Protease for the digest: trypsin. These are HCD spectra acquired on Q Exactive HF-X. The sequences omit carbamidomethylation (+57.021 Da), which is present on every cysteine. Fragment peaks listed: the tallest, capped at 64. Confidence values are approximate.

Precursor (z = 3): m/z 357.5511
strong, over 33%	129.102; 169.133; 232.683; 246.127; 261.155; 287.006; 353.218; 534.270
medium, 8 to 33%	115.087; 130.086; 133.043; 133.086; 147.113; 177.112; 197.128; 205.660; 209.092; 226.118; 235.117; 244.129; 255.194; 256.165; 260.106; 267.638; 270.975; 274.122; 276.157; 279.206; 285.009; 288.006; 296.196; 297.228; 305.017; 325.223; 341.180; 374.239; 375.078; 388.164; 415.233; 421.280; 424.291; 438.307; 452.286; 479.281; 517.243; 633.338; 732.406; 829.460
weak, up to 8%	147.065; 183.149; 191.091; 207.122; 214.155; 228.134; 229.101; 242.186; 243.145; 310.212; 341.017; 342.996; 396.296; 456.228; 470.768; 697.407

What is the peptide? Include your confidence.
IKPVVCINK
P(correct): 99%
Other contenders: none found

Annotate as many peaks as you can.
{"129.10": "y1-H2O", "130.09": "y1-NH3", "133.04": "immonium C(cam)", "147.11": "y1", "242.19": "b2", "243.15": "y2-H2O", "244.13": "y2-NH3", "261.16": "y2", "267.64": "y4 2+", "296.20": "PVV internal", "325.22": "KPV internal", "374.24": "y3", "388.16": "CIN internal", "415.23": "y7 2+", "421.28": "b4-NH3", "424.29": "KPVV internal", "438.31": "b4", "456.23": "PVVC internal", "470.77": "y8-NH3 2+", "479.28": "y8 2+", "517.24": "y4-NH3", "534.27": "y4", "633.34": "y5", "697.41": "b6", "732.41": "y6", "829.46": "y7"}

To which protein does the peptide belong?
Elongation factor 2 (A0A0F7SHF5), residues 143 to 151.

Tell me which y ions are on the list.
y1, y2, y3, y4, y5, y6, y7 and y8.